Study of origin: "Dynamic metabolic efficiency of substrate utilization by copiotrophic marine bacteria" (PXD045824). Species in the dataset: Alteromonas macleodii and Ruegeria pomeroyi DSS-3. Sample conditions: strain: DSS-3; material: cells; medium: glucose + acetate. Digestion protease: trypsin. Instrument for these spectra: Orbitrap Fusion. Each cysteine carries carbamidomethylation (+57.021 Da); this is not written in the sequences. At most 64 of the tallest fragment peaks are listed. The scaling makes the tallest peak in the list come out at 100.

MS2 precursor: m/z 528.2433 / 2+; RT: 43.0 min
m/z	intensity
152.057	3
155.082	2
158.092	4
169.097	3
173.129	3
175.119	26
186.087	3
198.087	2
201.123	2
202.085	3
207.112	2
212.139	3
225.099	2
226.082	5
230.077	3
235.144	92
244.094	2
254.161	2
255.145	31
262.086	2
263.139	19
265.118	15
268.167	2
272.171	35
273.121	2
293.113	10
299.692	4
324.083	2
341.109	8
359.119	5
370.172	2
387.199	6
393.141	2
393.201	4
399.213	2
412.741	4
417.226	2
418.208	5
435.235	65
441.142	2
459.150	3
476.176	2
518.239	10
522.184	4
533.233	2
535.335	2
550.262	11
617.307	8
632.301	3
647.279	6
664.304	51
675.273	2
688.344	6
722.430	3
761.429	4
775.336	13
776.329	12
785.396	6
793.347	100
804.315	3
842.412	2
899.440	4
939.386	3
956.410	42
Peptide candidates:
  VYENDYPR (0.99)
Mods: none; Elemental formula: C47H66N12O16; Calculated monoisotopic mass: 1054.4720 Da; Bond coverage: 7 of 7; Source protein: Phosphoribosylaminoimidazole-succinocarboxamide synthase (purC, Q5LS81)
Ions assigned: 175.119 (y1+), 272.171 (y2+), 435.235 (y3+), 550.262 (y4+), 664.304 (y5+), 793.347 (y6+), 956.410 (y7+), 263.139 (b2+), 158.092 (y1-NH3+), 254.161 (y2-H2O+), 255.145 (y2-NH3+), 417.226 (y3-H2O+), 418.208 (y3-NH3+), 533.233 (y4-NH3+), 647.279 (y5-NH3+), 775.336 (y6-H2O+), 939.386 (y7-NH3+), 235.144 (a2+), 226.082 (int. EN-H2O), 230.077 (int. ND), 244.094 (int. EN), 265.118 (int. YE-CO), 293.113 (int. YE), 341.109 (int. END-H2O), 359.119 (int. END), 393.141 (int. NDY), 522.184 (int. YEND)